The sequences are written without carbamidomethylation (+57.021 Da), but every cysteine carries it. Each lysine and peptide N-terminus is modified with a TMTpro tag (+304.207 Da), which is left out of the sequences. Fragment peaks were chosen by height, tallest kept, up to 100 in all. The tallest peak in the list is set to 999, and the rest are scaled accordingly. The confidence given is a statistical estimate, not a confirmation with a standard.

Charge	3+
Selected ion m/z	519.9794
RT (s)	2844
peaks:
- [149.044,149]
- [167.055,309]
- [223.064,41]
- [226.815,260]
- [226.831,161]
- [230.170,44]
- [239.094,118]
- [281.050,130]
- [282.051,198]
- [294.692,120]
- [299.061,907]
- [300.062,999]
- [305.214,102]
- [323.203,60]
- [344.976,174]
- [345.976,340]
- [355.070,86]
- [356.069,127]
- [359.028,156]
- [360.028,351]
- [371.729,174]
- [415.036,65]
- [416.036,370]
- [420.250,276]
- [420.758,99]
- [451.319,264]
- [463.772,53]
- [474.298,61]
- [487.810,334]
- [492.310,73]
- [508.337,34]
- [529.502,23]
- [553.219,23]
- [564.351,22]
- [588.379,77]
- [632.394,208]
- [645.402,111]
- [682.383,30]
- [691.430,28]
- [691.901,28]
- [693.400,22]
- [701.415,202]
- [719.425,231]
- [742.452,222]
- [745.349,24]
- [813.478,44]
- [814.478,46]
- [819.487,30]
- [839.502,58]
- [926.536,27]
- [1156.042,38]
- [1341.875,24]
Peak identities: 451.319 -> y1 +K, 588.379 -> y2 +H, 294.692 -> y2(2+), 645.402 -> y3 +G, 323.203 -> y3(2+), 742.452 -> y4 +P, 371.729 -> y4(2+), 839.502 -> y5 +P, 926.536 -> y6 +S, 463.772 -> y6(2+), 632.394 -> b3 +DVI, 719.425 -> b4 +S, 701.415 -> b4-H2O, 691.430 -> a4, 305.214 -> intact tag
Candidate: DVISPPGHK
ID confidence: confident
PTMs: only the fixed ones
Calculated monoisotopic mass: 1556.9172 Da
Error: -0.5 ppm
Explained intensity: 24%
Cleavages seen: 6 of 8
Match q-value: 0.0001
Source protein: Glutamate synthase (glt, Q6MKY5)
Residues: 287-295
Observed mass: 1556.916 Da
Order taken from the database: D1-I3

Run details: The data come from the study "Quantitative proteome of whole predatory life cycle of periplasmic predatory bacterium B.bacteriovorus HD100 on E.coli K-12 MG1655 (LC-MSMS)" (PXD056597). The biological material was derived from Bdellovibrio bacteriovorus HD100. Sample conditions: strain: HD100 and K-12 MG1655; material: cell pellet; genotype: wild type; medium: Ca/HEPES buffer. Cleavage enzyme: trypsin. Instrument | Orbitrap Fusion Lumos.